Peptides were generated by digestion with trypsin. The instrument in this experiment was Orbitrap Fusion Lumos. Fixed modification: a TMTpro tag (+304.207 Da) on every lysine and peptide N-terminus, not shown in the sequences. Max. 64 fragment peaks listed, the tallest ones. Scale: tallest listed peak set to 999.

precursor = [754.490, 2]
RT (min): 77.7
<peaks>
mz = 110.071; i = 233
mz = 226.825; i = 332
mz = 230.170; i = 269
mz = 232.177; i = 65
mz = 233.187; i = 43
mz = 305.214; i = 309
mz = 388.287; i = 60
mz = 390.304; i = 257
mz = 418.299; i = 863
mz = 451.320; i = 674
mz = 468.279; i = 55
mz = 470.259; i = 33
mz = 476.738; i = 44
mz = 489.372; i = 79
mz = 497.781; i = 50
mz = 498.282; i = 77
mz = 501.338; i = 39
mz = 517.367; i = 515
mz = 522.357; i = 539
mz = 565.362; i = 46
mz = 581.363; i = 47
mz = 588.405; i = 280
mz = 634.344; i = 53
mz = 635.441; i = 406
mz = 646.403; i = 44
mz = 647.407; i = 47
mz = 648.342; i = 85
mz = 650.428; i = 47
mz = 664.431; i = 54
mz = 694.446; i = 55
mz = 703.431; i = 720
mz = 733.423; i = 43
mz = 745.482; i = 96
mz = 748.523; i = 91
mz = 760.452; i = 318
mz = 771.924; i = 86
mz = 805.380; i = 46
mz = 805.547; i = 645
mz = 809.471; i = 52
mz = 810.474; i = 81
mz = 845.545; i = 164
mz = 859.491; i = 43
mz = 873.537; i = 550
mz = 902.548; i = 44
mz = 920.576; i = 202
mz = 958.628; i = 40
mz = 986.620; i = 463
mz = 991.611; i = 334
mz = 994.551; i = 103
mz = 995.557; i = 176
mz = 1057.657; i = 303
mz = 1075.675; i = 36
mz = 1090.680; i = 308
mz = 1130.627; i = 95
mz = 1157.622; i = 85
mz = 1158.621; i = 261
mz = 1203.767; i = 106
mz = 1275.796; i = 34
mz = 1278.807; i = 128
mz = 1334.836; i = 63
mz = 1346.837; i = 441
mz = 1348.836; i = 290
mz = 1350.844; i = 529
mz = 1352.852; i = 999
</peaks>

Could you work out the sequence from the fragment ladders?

A precursor at m/z 754.490 with charge 2+ means a neutral mass of 1506.965 Da.

y series (read from the C-terminus; start 19.018, water plus a proton):
y1 451.320: +432.302 = K(+304.21)
y2 522.357: +71.037 = A
y3 635.441: +113.084 = L/I
y4 748.523: +113.082 = L/I
y5 805.547: +57.024 = G
y6 920.576: +115.029 = D
y7 991.611: +71.035 = A
y8 1090.680: +99.069 = V
What is left from the last y ion to MH+: 417.29 = L/I with the terminal +304.21

b ions, from the N-terminus, starting at a proton (1.007):
b1 418.299: +417.292 = L/I with the terminal +304.21
b2 517.367: +99.068 = V
b3 588.405: +71.038 = A
b4 703.431: +115.026 = D
b5 760.452: +57.021 = G
b6 873.537: +113.085 = L/I
b7 986.620: +113.083 = L/I
b8 1057.657: +71.037 = A
Spacing between the final b ion and MH+ minus water: 432.31 = K(+304.21)

The matching peptide is LVADGLLAK; 1506.963 Da is its calculated mass. Note that the steps do not separate L from I.

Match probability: 99%
What each peak is:
whole tag 305.21
a1+ 390.30
b1+ 418.30
y1+ 451.32
a2+ 489.37
b2+ 517.37
y2+ 522.36
b3+ 588.41
y3+ 635.44
b4+ 703.43
prec-H2O++ 745.48
y4+ 748.52
b5+ 760.45
y5+ 805.55
a6+ 845.55
b6+ 873.54
y6+ 920.58
a7+ 958.63
b7+ 986.62
y7+ 991.61
b8+ 1057.66
y8+ 1090.68